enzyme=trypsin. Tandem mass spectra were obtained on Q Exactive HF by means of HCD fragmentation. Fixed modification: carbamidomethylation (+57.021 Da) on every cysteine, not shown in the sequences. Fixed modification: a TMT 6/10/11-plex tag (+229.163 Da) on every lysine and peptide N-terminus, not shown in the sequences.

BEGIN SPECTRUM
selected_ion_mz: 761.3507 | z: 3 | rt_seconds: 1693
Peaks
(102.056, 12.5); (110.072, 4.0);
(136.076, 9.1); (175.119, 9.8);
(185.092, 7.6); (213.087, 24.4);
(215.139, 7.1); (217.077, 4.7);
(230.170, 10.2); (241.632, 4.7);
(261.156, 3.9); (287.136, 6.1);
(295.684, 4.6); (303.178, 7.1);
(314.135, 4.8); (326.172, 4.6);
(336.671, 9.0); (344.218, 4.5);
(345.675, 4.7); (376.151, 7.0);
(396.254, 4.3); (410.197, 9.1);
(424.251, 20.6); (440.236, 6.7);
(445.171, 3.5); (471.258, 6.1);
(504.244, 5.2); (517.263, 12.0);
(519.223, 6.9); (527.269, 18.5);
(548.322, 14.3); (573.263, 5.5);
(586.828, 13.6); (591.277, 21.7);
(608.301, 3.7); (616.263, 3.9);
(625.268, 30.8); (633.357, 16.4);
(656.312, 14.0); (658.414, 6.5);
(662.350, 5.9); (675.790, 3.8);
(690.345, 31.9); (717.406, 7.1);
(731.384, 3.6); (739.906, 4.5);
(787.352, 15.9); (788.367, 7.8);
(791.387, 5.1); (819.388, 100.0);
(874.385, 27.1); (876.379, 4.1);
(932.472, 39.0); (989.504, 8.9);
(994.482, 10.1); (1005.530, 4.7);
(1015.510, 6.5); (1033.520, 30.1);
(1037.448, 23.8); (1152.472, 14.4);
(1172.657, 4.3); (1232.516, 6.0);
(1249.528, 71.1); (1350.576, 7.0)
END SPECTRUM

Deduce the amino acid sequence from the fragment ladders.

Taking the precursor at m/z 761.3507 with its charge of 3+, we get a neutral mass of 2281.030 Da.

y series from the C-terminal end, starting value H2O + H+ (19.018):
y1 175.119: +156.101 = R
y2 303.178: +128.059 = Q
y3 440.236: +137.058 = H
y4 527.269: +87.033 = S
y5 656.312: +129.043 = E
y6 787.352: +131.040 = M
y7 874.385: +87.033 = S
y8 1037.448: +163.063 = Y
y9 1152.472: +115.024 = D
y10 1249.528: +97.056 = P
y11 1350.576: +101.048 = T
MH+ minus the last y ion: 931.46 = a gap, left open

b ions read from the N-terminal end; the starting point is a proton (1.007):
b1 344.218: +343.211 = N with the terminal +229.16
b2 504.244: +160.026 = C(+57.02)
b3 591.277: +87.033 = S
b4 690.345: +99.068 = V
b5 819.388: +129.043 = E
b6 932.472: +113.084 = L/I
b7 1033.520: +101.048 = T

Peptide match NCSVELTPDYSMESHQR; calc. mass 2281.031 Da. The steps do not tell L from I, so the letters chosen there are not shown by the ladders.

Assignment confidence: 99%
Fragment matches:
ion	m/z
immonium E	102.056
immonium H	110.072
immonium Y	136.076
y1	175.119
int PD-CO	185.092
int PD	213.087
int LT	215.139
cleaved tag	230.170
y2	303.178
int TPD	314.135
b1	344.218
int PDY	376.151
y3	440.236
b2	504.244
y8++	519.223
y4	527.269
b3-H2O	573.263
b3	591.277
y10-H2O++	616.263
y10++	625.268
y5	656.312
a4	662.350
y11++	675.790
b4	690.345
y6	787.352
a5	791.387
b5	819.388
y7	874.385
b6	932.472
a7	1005.530
b7-H2O	1015.510
b7	1033.520
y8	1037.448
y9	1152.472
y10	1249.528
y11	1350.576